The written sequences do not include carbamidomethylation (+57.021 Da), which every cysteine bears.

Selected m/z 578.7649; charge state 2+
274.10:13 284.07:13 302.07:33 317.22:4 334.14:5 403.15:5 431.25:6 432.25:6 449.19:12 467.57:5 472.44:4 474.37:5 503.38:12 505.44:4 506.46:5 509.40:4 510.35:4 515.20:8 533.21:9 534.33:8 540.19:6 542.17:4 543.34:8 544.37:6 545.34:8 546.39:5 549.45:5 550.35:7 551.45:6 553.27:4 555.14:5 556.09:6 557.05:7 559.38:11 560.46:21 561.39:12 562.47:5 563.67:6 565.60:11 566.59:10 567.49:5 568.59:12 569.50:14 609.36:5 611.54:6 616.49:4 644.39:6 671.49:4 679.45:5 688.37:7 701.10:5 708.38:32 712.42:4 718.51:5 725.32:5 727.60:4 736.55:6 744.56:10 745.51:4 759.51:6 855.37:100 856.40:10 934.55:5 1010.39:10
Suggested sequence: DWFEFDAVK - 0.99
Mods: none
Elemental formula: C56H73N11O16
Calculated monoisotopic mass: 1155.5237 Da
Precursor error: -7.3 ppm
Matched intensity: 41%
Precursor neutral mass: 1155.515 Da
Order not fixed by the main ion series: D1-W2, E4-F5, A7-V8
Fragment annotation:
274.10 13 a2
284.07 13 b2-H2O
302.07 33 b2
317.22 4 y3
334.14 5 n/a
403.15 5 n/a
431.25 6 n/a
432.25 6 n/a
449.19 12 b3
467.57 5 n/a
472.44 4 n/a
474.37 5 n/a
503.38 12 n/a
505.44 4 n/a
506.46 5 n/a
509.40 4 n/a
510.35 4 n/a
515.20 8 n/a
533.21 9 n/a
534.33 8 n/a
540.19 6 n/a
542.17 4 n/a
543.34 8 n/a
544.37 6 n/a
545.34 8 n/a
546.39 5 n/a
549.45 5 n/a
550.35 7 n/a
551.45 6 n/a
553.27 4 n/a
555.14 5 n/a
556.09 6 n/a
557.05 7 n/a
559.38 11 n/a
560.46 21 n/a
561.39 12 n/a
562.47 5 n/a
563.67 6 n/a
565.60 11 n/a
566.59 10 n/a
567.49 5 n/a
568.59 12 n/a
569.50 14 precursor-H2O^2
609.36 5 n/a
611.54 6 n/a
616.49 4 n/a
644.39 6 n/a
671.49 4 n/a
679.45 5 n/a
688.37 7 n/a
701.10 5 n/a
708.38 32 y6
712.42 4 n/a
718.51 5 n/a
725.32 5 b5
727.60 4 n/a
736.55 6 n/a
744.56 10 n/a
745.51 4 n/a
759.51 6 n/a
855.37 100 y7
856.40 10 y7 M+1
934.55 5 n/a
1010.39 10 b8

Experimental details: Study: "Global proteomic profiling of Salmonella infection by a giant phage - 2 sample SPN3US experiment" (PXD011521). Peptides were produced with trypsin as the protease. Spectrometer: LTQ Orbitrap Velos. Fragment tolerance: 0.5 m/z.